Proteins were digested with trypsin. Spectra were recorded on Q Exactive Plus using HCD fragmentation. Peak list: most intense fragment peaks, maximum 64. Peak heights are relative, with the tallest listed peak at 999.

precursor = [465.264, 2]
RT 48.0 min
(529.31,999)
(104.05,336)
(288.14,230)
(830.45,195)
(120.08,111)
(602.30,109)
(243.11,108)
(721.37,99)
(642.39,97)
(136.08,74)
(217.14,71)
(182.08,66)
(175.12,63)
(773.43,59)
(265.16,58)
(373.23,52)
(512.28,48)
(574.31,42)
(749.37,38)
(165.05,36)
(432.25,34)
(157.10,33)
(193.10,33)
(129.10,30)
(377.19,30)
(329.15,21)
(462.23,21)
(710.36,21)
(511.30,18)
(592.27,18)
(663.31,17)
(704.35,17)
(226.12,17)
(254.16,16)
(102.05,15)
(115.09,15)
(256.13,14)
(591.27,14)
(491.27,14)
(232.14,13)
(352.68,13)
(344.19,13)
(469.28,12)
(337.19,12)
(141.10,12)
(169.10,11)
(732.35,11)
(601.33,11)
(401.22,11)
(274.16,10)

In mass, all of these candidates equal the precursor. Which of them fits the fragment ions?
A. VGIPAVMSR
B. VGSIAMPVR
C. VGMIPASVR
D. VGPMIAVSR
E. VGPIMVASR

Choose C, VGMIPASVR. Matched b and y fragment ions: 4 for A, 4 for B, 10 for C, 5 for D and 5 for E.

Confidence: confident, 99%
Fragment assignments: [(104.05, "imm(M)"), (129.10, "a2"), (141.10, "internal PA-CO"), (157.10, "b2"), (169.10, "internal PA"), (175.12, "y1"), (256.13, "internal PAS"), (265.16, "y5^2"), (288.14, "b3"), (344.19, "y3-NH3"), (373.23, "a4"), (401.22, "b4"), (432.25, "y4"), (511.30, "y5-H2O"), (512.28, "y5-NH3"), (529.31, "y5"), (642.39, "y6"), (773.43, "y7"), (830.45, "y8")]